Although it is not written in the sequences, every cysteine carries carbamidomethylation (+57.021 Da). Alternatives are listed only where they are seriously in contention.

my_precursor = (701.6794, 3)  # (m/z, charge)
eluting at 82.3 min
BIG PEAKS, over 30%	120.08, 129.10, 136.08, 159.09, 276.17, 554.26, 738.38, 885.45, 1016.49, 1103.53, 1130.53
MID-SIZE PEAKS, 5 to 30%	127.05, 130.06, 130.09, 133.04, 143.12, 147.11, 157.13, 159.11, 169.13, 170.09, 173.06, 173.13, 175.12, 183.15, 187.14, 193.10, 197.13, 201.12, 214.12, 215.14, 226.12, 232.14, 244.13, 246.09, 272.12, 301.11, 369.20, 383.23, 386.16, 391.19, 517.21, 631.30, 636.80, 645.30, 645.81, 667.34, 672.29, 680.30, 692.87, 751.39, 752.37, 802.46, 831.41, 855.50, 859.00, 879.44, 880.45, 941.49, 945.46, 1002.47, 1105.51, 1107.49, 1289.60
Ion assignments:
m/z 120.08: immonium F
m/z 159.09: immonium W
m/z 173.06: b2
m/z 175.12: y1
m/z 232.14: y2
m/z 301.11: b3
m/z 369.20: y3
m/z 631.30: y5
m/z 636.80: y11-NH3++
m/z 645.30: y11++
m/z 752.37: y13++
m/z 831.41: y7
m/z 945.46: y8
m/z 1002.47: y9
m/z 1103.53: y10
m/z 1289.60: y11
Top hit: GDQLSVTLWTGNSIFDHGR
ID confidence: 0.99
Precursor mass error: -0.8 ppm
Intensity explained: 28%
Cleavages seen: 12 of 18
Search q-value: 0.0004
Protein: C1q domain-containing protein (LOC127368403, A0A8C4E9R9)
Location: 152-170
Organism: Dicentrarchus labrax
Precursor neutral mass: 2102.016 Da
Order not shown by the fragments: G1-D2, L4-V6, T7-L8, S13-I14, F15-D16

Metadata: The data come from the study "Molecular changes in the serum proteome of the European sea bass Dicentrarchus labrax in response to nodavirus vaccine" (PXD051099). The sample was taken from Dicentrarchus labrax. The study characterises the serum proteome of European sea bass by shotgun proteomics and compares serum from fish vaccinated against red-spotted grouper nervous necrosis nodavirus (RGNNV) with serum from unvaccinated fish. Sample details: material: blood serum. The protease used was trypsin. The instrument was Orbitrap Exploris 480.